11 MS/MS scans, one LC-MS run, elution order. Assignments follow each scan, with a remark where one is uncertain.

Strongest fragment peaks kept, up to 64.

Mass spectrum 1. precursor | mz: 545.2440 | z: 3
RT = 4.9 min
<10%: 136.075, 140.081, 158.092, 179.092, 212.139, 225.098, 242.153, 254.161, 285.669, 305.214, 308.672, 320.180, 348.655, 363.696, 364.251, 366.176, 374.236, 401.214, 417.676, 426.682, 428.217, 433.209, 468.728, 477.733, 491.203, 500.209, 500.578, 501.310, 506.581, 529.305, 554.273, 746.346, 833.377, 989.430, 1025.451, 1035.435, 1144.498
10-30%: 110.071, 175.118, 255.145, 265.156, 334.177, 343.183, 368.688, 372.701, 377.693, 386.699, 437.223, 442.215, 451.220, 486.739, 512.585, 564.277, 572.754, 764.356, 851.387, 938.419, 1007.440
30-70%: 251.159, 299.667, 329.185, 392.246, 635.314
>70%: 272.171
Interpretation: (tmtpro)-SHS(ph)SSEAYEPR
Assignment confidence: near certain, 98%
Modifications: a TMTpro tag on the N-terminus and phosphorylation on S3
Theoretical neutral mass: 1632.7106 Da
Error: -0.2 ppm
Matched intensity: 68%
Protein: Protein AHNAK2 (AHNAK2, Q8IVF2)
Species: Homo sapiens
Neutral mass: 1632.710 Da
Peak identities:
  110.071 imm H
  136.075 imm Y
  158.092 y1-NH3
  175.118 y1
  254.161 y2-H2O
  255.145 y2-NH3
  265.156 b2++
  272.171 y2
  299.667 b3-H3PO4++
  305.214 cleaved tag
  343.183 b4-H3PO4++
  348.655 b3++
  364.251 a1
  386.699 b5-H3PO4++
  392.246 b1
  401.214 y3
  426.682 b5-H2O++
  451.220 b6-H3PO4++
  486.739 b7-H3PO4++
  491.203 b6-H2O++
  500.209 b6++
  501.310 a2
  512.585 precursor-H3PO4+++
  529.305 b2
  564.277 y4
  572.754 y10-H3PO4++
  635.314 y5
  746.346 y6-H2O
  764.356 y6
  833.377 y7-H2O
  851.387 y7
  938.419 y8
  1007.440 y9-H3PO4
  1144.498 y10-H3PO4

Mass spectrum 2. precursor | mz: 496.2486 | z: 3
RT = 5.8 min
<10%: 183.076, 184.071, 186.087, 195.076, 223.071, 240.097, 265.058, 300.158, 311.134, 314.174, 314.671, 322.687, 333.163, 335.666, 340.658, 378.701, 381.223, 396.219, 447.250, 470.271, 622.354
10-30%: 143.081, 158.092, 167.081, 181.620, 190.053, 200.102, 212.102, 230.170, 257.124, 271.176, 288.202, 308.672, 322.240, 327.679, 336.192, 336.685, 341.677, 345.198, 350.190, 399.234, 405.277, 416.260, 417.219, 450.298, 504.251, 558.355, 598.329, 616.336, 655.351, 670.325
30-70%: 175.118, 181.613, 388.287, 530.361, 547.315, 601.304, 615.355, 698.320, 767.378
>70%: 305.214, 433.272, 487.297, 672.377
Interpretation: (tmtpro)-QNS(ph)TGQAQIR
Assignment confidence: very likely, 95%
Modifications: a TMTpro tag on the N-terminus and phosphorylation on S3
Theoretical neutral mass: 1485.7262 Da
Error: -1.5 ppm
Matched intensity: 49%
Protein: Ras GTPase-activating protein nGAP (RASAL2, Q9UJF2)
Species: Homo sapiens
Neutral mass: 1485.724 Da
Peak identities:
  158.092 y1-NH3
  175.118 y1
  186.087 GQ internal
  200.102 QA internal
  257.124 GQA internal
  271.176 y2-NH3
  288.202 y2
  305.214 cleaved tag
  378.701 y7-NH3++
  399.234 y3-NH3
  405.277 a1
  416.260 y3
  433.272 b1
  470.271 y4-NH3
  487.297 y4
  547.315 b2
  598.329 y5-NH3
  615.355 y5
  616.336 b3-H3PO4
  655.351 y6-NH3
  672.377 y6

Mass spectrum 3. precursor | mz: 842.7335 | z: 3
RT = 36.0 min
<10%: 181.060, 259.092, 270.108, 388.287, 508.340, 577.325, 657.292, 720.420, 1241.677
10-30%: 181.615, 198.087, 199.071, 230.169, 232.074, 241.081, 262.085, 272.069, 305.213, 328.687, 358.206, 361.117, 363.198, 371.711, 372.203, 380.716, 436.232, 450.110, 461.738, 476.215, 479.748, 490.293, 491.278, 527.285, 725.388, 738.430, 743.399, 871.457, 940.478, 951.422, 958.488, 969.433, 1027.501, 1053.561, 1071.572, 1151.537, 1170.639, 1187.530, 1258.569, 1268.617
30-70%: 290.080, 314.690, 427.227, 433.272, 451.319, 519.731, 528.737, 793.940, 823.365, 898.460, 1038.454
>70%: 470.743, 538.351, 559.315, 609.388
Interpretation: (tmtpro)-QGS(ph)PSQSLVAC(cam)EC(cam)EASK(tmtpro)
Assignment confidence: near certain, 99%
Modifications: a TMTpro tag on the N-terminus, phosphorylation on S3, carbamidomethylation on C11, carbamidomethylation on C13 and a TMTpro tag on K17
Theoretical neutral mass: 2525.1788 Da
Error: -0.1 ppm
Matched intensity: 57%
Protein: C2 domain-containing protein 3 (C2CD3, Q4AC94)
Species: Homo sapiens
Neutral mass: 2525.179 Da
Peak identities:
  232.074 AC(cam) internal
  262.085 C(cam)E-CO internal
  272.069 C(cam)E-H2O internal
  290.080 C(cam)E internal
  305.213 cleaved tag
  361.117 AC(cam)E internal
  433.272 b1
  450.110 C(cam)EC(cam) internal
  451.319 y1
  490.293 b2
  538.351 y2
  559.315 b3-H3PO4
  609.388 y3
  657.292 b3
  720.420 y4-H2O
  738.430 y4
  743.399 b5-H3PO4
  823.365 b5-H2O
  871.457 b6-H3PO4
  898.460 y5
  951.422 b6-H2O
  958.488 b7-H3PO4
  969.433 b6
  1027.501 y6
  1038.454 b7-H2O
  1071.572 b8-H3PO4
  1151.537 b8-H2O
  1170.639 b9-H3PO4
  1187.530 y7
  1241.677 b10-H3PO4
  1258.569 y8
  1268.617 b9

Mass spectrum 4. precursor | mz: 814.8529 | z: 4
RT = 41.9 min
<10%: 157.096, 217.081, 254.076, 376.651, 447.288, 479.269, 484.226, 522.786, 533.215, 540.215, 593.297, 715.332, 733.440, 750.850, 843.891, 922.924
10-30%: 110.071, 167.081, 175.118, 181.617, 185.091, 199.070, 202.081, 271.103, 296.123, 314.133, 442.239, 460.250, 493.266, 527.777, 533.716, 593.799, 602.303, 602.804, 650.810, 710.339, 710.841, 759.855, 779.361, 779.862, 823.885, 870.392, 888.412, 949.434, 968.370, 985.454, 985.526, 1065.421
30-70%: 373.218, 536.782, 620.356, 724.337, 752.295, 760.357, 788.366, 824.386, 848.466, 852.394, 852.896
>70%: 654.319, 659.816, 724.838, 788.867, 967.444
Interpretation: (tmtpro)-SLDLDHSMDEAGAGASNSEPSEPDS(ph)PTR
Assignment confidence: near certain, 99%
Modifications: a TMTpro tag on the N-terminus and phosphorylation on S25
Theoretical neutral mass: 3255.3836 Da
Error: -0.3 ppm
Matched intensity: 88%
Protein: Rho GTPase-activating protein 22 (ARHGAP22, Q7Z5H3)
Species: Homo sapiens
Neutral mass: 3255.382 Da
Peak identities:
  110.071 imm H
  157.096 PS-CO internal
  167.081 PS-H2O internal
  175.118 y1
  185.091 PS internal
  199.070 SE-H2O internal
  202.081 SN internal
  217.081 SE internal
  296.123 SEP-H2O internal
  314.133 SEP internal
  373.218 y3
  376.651 y6++
  442.239 y4-H3PO4
  484.226 y9-H3PO4++
  493.266 b6++
  527.777 b7-H2O++
  533.215 y9++
  533.716 y9++ M+1
  536.782 b7++
  540.215 y4
  593.297 b8-H2O++
  593.799 b8-H2O++ M+1
  602.303 b8++
  602.804 b8++ M+1
  620.356 b3
  650.810 b9-H2O++
  654.319 y6-H3PO4
  659.816 b9++
  715.332 b10-H2O++
  724.337 b10++
  724.838 b10++ M+1
  733.440 b4
  750.850 b11-H2O++
  752.295 y6
  759.855 b11++
  760.357 b11++ M+1
  779.361 b12-H2O++
  788.366 b12++
  788.867 b12++ M+1
  823.885 b13++
  824.386 b13++ M+1
  848.466 b5
  852.394 b14++
  852.896 b14++ M+1
  870.392 y8-H3PO4
  967.444 y9-H3PO4
  968.370 y8
  985.526 b6
  1065.421 y9

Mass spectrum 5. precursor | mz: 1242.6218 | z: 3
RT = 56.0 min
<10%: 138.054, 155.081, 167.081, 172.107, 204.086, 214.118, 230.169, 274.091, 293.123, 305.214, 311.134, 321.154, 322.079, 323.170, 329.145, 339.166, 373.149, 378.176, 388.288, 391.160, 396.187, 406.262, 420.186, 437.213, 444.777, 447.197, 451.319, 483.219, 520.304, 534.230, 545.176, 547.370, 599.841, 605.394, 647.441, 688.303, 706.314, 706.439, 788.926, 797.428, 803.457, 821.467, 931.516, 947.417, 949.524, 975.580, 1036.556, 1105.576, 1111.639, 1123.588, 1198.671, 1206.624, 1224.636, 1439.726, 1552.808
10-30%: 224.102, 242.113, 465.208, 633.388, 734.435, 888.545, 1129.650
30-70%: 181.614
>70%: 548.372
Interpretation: (tmtpro)-TNLTSQSSTTNLPGSPGSPGSPGS(ph)PGSPGSVPK(tmtpro)
Assignment confidence: very likely, 85%
Not ruled out: (tmtpro)-TNLTSQSSTTNLPGSPGSPGS(ph)PGSPGSPGSVPK(tmtpro) - long shot, 10%
The fragments leave the site open.
Modifications: a TMTpro tag on the N-terminus, phosphorylation on S24 and a TMTpro tag on K33
Theoretical neutral mass: 3724.8442 Da
Error: -0.2 ppm
Matched intensity: 66%
Protein: Serine/threonine-protein phosphatase 4 regulatory subunit 3A (PPP4R3A, Q6IN85)
Species: Homo sapiens
Neutral mass: 3724.844 Da
Peak identities under the best match:
  155.081 PG internal
  224.102 PGS-H2O internal
  242.113 PGS internal
  305.214 cleaved tag
  322.079 PGS(ph) internal
  329.145 SPGS internal
  339.166 PGSP internal
  396.187 PGSPG internal
  406.262 b1
  444.777 y6++
  451.319 y1
  483.219 PGSPGS internal
  520.304 b2
  548.372 y2
  599.841 y10-H3PO4++
  605.394 a3
  633.388 b3
  647.441 y3
  706.439 a4
  734.435 b4
  797.428 y15-H3PO4++
  803.457 b5-H2O
  821.467 b5
  888.545 y6
  931.516 b6-H2O
  949.524 b6
  975.580 y7
  1036.556 b7
  1105.576 b8-H2O
  1111.639 y9-H2O
  1123.588 b8
  1129.650 y9
  1198.671 y10-H3PO4
  1206.624 b9-H2O
  1224.636 b9
  1439.726 b11
  1552.808 b12

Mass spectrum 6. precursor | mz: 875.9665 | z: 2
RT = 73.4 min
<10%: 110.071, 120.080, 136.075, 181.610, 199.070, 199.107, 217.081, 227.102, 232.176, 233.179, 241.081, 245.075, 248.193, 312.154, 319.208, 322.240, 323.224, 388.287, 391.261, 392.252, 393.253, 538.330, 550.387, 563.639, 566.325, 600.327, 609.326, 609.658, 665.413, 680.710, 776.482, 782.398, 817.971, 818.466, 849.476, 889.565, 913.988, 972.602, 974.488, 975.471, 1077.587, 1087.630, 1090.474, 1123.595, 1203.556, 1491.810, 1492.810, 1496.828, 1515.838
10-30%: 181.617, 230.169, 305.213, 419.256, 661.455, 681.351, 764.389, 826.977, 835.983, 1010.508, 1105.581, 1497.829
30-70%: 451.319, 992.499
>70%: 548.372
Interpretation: (tmtpro)-NFDT(ph)LDLPK(tmtpro)
Assignment confidence: near certain, 99%
Modifications: a TMTpro tag on the N-terminus, phosphorylation on T4 and a TMTpro tag on K9
Theoretical neutral mass: 1749.9199 Da
Error: -0.9 ppm
Matched intensity: 64%
Protein: Splicing regulator ARVCF (ARVCF, O00192)
Species: Homo sapiens
Neutral mass: 1749.918 Da
Peak identities:
  120.080 imm F
  305.213 cleaved tag
  391.261 a1
  419.256 b1
  451.319 y1
  538.330 a2
  548.372 y2
  566.325 b2
  661.455 y3
  681.351 b3
  764.389 b4-H3PO4
  776.482 y4
  826.977 precursor-H3PO4++
  889.565 y5
  972.602 y6-H3PO4
  992.499 b6-H3PO4
  1087.630 y7-H3PO4
  1090.474 b6
  1105.581 b7-H3PO4
  1203.556 b7

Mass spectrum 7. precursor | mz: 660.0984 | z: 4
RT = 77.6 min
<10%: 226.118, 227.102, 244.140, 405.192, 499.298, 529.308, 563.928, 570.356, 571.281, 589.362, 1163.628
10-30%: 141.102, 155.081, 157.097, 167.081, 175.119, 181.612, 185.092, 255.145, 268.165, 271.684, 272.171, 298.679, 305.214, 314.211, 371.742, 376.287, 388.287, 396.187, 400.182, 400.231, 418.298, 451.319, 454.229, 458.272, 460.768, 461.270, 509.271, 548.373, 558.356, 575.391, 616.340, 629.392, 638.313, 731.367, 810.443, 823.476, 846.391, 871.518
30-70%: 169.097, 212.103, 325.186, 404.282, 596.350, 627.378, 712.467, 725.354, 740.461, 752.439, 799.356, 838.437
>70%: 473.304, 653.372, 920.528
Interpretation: (tmtpro)-VS(ph)PGLPSPNLENGAPAVGPVQPR
Assignment confidence: near certain, 99%
Modifications: a TMTpro tag on the N-terminus and phosphorylation on S2
Theoretical neutral mass: 2636.3648 Da
Error: -0.1 ppm
Matched intensity: 72%
Protein: LIM domain-containing protein 1 (LIMD1, Q9UGP4)
Species: Homo sapiens
Neutral mass: 2636.364 Da
Peak identities:
  141.102 AP-CO internal
  155.081 PG internal
  157.097 VG internal
  167.081 PS-H2O internal
  169.097 AP internal
  175.119 y1
  185.092 PS internal
  212.103 PN internal
  226.118 QP internal
  255.145 y2-NH3
  268.165 PGL internal
  272.171 y2
  298.679 y5++
  305.214 cleaved tag
  325.186 PNL internal
  376.287 a1
  396.187 PSPN internal
  400.231 y3
  404.282 b1
  454.229 PNLE internal
  460.768 y9++
  461.270 y9++ M+1
  473.304 b2-H3PO4
  499.298 y4
  509.271 PSPNL internal
  570.356 b3-H3PO4
  571.281 b2
  596.350 y5
  627.378 b4-H3PO4
  638.313 PSPNLE internal
  653.372 y6
  725.354 b4
  740.461 b5-H3PO4
  752.439 y7
  810.443 a5
  823.476 y8
  838.437 b5
  920.528 y9

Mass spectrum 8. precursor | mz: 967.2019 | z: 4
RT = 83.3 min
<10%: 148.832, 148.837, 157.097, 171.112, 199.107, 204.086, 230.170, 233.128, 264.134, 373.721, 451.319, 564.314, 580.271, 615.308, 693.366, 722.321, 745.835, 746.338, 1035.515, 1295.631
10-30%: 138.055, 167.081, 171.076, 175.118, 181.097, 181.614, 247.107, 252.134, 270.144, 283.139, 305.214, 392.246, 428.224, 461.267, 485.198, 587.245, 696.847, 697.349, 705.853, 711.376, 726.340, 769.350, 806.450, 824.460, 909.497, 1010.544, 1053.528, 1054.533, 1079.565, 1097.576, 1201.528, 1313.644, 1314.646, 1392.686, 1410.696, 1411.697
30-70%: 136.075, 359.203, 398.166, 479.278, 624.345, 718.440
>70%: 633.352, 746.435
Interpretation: (tmtpro)-SSPGLYTSPGQDSLQPTAVS(ph)PPYGGDISPVS(ph)PSR
Assignment confidence: likely, 65%
Not ruled out: (tmtpro)-SSPGLYTSPGQDS(ph)LQPTAVSPPYGGDISPVS(ph)PSR - long shot, 15%; (tmtpro)-SSPGLYTSPGQDSLQPT(ph)AVSPPYGGDISPVS(ph)PSR - long shot, 5%
The fragments leave the site open.
Protein: Synaptopodin (SYNPO, Q8N3V7)
Species: Homo sapiens
Neutral mass: 3864.778 Da
Peak identities under the best match:
  136.075 imm Y
  171.112 GL internal
  175.118 y1
  181.097 PT-H2O internal
  199.107 PT internal
  252.134 PTA-H2O internal
  270.144 PTA internal
  283.139 PGQ internal
  305.214 cleaved tag
  359.203 y3
  392.246 b1
  398.166 PGQD internal
  428.224 y4-H3PO4
  461.267 b2-H2O
  479.278 b2
  485.198 PGQDS internal
  587.245 PPYGGD internal
  624.345 y6-H3PO4
  633.352 b4
  705.853 y14-H3PO4++
  711.376 y7-H3PO4
  718.440 a5
  722.321 y6
  745.835 y14-H2O++
  746.338 y14-H2O++ M+1
  746.435 b5
  824.460 y8-H3PO4
  909.497 b6
  1010.544 b7
  1053.528 y11-H3PO4
  1054.533 y11-H3PO4 M+1
  1079.565 b8-H2O
  1097.576 b8
  1313.644 y13-H3PO4
  1314.646 y13-H3PO4 M+1
  1410.696 y14-H3PO4
  1411.697 y14-H3PO4 M+1

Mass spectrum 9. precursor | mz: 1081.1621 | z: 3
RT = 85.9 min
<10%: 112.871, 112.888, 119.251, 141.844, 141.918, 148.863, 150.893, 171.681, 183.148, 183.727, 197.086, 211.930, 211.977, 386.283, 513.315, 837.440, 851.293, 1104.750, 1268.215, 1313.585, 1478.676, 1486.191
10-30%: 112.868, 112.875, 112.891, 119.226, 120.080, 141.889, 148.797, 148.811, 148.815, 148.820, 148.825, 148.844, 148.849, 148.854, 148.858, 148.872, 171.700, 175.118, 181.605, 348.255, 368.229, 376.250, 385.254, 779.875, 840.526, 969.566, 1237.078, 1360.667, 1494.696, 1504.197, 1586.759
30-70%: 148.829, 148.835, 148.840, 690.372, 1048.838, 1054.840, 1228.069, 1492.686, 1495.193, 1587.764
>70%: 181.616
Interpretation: (tmtpro)-AAQDFFSTC(cam)RS(ph)PEAC(cam)C(cam)ELTLQPLR
Assignment confidence: toss-up, 45%
Not ruled out: (tmtpro)-AAQDFFS(ph)TC(cam)RSPEAC(cam)C(cam)ELTLQPLR - long shot, 30%; (tmtpro)-AAQDFFST(ph)C(cam)RSPEAC(cam)C(cam)ELTLQPLR - long shot, 10%
The fragments leave the site open.
Protein: Uroporphyrinogen decarboxylase (UROD, P06132)
Species: Homo sapiens
Neutral mass: 3240.464 Da
Peak identities under the best match:
  120.080 imm F
  175.118 y1
  348.255 a1
  368.229 y3-NH3
  376.250 b1
  385.254 y3
  513.315 y4
  690.372 b4
  837.440 b5
  840.526 y7
  969.566 y8
  1360.667 y11
  1586.759 y13
  1587.764 y13 M+1

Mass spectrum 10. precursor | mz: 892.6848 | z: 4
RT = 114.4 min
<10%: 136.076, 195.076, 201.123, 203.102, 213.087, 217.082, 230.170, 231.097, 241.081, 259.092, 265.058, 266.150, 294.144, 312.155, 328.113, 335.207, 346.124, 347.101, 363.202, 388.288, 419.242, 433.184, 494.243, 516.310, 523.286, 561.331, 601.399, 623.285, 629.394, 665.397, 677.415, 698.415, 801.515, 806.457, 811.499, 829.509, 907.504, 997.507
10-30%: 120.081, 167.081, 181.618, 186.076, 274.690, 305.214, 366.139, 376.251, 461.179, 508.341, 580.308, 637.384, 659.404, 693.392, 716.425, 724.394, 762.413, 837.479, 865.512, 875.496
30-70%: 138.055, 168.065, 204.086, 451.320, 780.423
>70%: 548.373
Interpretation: (tmtpro)-AM(ox)GISIPS(ph)PVMENNFVDLTEDTEEPK(tmtpro)
Assignment confidence: likely, 80%
Neutral mass: 3566.710 Da
Peak identities:
  120.081 imm F
  274.690 y2++
  305.214 cleaved tag
  328.113 TED-H2O internal
  346.124 TED internal
  376.251 b1
  451.320 y1
  461.179 PS(ph)PV internal
  516.310 b3-CH4SO
  523.286 b2
  548.373 y2
  580.308 b3
  629.394 b4-CH4SO
  659.404 y3-H2O
  665.397 a4
  677.415 y3
  693.392 b4
  716.425 b5-CH4SO
  762.413 b5-H2O
  780.423 b5
  806.457 y4
  829.509 b6-CH4SO
  875.496 b6-H2O
  907.504 y5

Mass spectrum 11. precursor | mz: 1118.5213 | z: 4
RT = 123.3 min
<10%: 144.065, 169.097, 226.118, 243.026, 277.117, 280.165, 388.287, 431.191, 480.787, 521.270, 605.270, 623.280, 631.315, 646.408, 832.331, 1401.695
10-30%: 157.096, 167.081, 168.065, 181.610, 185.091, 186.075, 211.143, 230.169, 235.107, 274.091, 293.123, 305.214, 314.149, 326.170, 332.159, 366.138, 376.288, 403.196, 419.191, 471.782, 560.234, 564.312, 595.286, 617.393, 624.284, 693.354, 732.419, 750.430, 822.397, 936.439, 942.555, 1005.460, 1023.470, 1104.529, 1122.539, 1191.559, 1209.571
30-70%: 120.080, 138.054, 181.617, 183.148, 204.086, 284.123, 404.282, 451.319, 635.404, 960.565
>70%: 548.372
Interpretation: (tmtpro)-VC(cam)EENSVSPIGC(cam)NSSDPADFEPIPSFS(ph)GFPLDSPK(tmtpro)
Assignment confidence: long shot, 25%
Not ruled out: (tmtpro)-VC(cam)EENSVS(ph)PIGC(cam)NSSDPADFEPIPSFSGFPLDSPK(tmtpro) - long shot, 20%; (tmtpro)-VC(cam)EENSVSPIGC(cam)NSSDPADFEPIPS(ph)FSGFPLDSPK(tmtpro) - long shot, 15%; (tmtpro)-VC(cam)EENSVSPIGC(cam)NS(ph)SDPADFEPIPSFSGFPLDSPK(tmtpro) - long shot, 15%
The fragments leave the site open.
Neutral mass: 4470.056 Da
Peak identities under the best match:
  120.080 imm F
  157.096 SP-CO internal
  167.081 SP-H2O internal
  169.097 PA internal
  183.148 PI-CO internal
  185.091 SP internal
  211.143 PI internal
  235.107 SF internal
  277.117 FE internal
  284.123 DPA internal
  305.214 cleaved tag
  314.149 PSF-H2O internal
  326.170 PLD internal
  332.159 PSF internal
  376.288 a1
  404.282 b1
  431.191 PADF internal
  451.319 y1
  471.782 y6-H2O++
  480.787 y6++
  548.372 y2
  560.234 PADFE internal
  564.312 b2
  617.393 y3-H2O
  635.404 y3
  693.354 b3
  732.419 y4-H2O
  750.430 y4
  822.397 b4
  936.439 b5
  942.555 y6-H2O
  960.565 y6
  1005.460 b6-H2O
  1023.470 b6
  1104.529 b7-H2O
  1122.539 b7
  1191.559 b8-H2O
  1209.571 b8
  1401.695 b10-H2O

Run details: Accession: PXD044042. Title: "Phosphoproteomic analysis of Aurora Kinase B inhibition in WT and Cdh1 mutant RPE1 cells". Sampled organism(s): Homo sapiens. Recorded for this sample: strain: RPE1; material: cells; tmt mix: wild type and Cdh1 mutant, barasertib and untreated. Digestion of the proteins employed trypsin. The peptide ions were fragmented by HCD; the mass spectrometer was Orbitrap Eclipse.